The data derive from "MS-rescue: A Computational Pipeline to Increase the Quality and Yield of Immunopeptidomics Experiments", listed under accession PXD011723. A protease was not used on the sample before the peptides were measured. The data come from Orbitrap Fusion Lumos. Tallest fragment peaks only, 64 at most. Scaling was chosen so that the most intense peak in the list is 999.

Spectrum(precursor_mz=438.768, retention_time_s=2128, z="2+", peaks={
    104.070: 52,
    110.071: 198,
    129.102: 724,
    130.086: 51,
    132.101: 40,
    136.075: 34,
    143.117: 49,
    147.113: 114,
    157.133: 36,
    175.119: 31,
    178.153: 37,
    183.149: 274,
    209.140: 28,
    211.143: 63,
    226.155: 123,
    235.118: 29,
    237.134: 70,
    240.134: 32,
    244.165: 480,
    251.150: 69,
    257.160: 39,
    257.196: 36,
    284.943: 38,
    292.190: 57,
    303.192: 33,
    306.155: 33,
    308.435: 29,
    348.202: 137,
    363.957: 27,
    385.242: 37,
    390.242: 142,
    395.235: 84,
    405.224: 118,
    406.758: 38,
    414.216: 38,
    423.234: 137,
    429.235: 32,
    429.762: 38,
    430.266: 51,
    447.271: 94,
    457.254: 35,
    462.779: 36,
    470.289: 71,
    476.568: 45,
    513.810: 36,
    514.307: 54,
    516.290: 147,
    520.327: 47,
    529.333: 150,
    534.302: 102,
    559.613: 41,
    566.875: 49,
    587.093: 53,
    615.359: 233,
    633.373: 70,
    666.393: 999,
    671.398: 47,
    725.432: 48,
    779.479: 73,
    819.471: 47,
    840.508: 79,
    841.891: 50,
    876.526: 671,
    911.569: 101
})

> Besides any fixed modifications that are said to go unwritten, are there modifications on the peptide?
None to report.

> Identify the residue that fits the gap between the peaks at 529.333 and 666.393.
A gap of 137.060 fits histidine (H), residue mass 137.059.

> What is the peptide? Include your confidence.
PLHVSVPK (confidence 99%)

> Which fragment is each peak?
666.393 [y6]; 129.102 [y1-H2O]; 876.526 [precursor]; 244.165 [y2]; 183.149 [a2]; 615.359 [b6-H2O]; 110.071 [immonium H]; 529.333 [y5]; 516.290 [b5-H2O]; 390.242 [y7^2]; 348.202 [b3]; 423.234 [int(HVSV)]; 226.155 [y2-H2O]; 147.113 [y1]; 534.302 [b5]; 447.271 [b4]; 779.479 [y7]; 237.134 [int(HV)]; 633.373 [b6]; 251.150 [int(LH)]; 211.143 [b2]; 430.266 [y4]; 130.086 [y1-NH3]; 429.762 [precursor-H2O^2]; 209.140 [int(HV-CO)]

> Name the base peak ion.
m/z 666.393, ion y6, the last 6 residues (HVSVPK), charge 1+.

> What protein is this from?
WD repeat-containing protein 17 (WDR17, Q8IZU2), residues 919 to 926.